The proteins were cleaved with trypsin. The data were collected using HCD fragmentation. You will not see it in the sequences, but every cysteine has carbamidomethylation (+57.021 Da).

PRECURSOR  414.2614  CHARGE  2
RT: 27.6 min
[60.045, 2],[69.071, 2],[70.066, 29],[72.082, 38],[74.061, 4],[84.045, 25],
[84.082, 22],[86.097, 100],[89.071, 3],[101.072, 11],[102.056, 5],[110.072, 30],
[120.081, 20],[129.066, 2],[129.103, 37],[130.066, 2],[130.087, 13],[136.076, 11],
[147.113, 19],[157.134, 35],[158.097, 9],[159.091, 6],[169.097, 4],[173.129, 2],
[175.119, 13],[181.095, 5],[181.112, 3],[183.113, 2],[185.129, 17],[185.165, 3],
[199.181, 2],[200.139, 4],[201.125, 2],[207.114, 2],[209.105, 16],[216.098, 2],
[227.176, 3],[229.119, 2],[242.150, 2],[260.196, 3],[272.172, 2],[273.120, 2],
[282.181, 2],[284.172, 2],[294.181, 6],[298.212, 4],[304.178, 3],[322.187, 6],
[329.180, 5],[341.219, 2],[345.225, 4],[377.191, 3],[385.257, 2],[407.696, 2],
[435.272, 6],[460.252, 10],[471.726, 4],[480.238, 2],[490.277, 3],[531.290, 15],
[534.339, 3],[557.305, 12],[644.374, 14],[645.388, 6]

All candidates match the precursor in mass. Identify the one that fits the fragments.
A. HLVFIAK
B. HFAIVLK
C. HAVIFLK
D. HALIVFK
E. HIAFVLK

HALIVFK, labeled D. b and y ions with a match: 1 for A, 2 for B, 3 for C, 6 for D and 3 for E.

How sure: 99%
Annotated peaks:
72.082 imm. V
84.082 imm. K-NH3
86.097 imm. L/I
110.072 imm. H
120.081 imm. F
129.103 y1-H2O
130.087 y1-NH3
147.113 y1
157.134 internal AL-CO
181.112 a2
185.129 internal AL
199.181 internal LI-CO
209.105 b2
227.176 internal LI
294.181 y2
298.212 internal ALI
304.178 b3-H2O
322.187 b3
435.272 b4
534.339 b5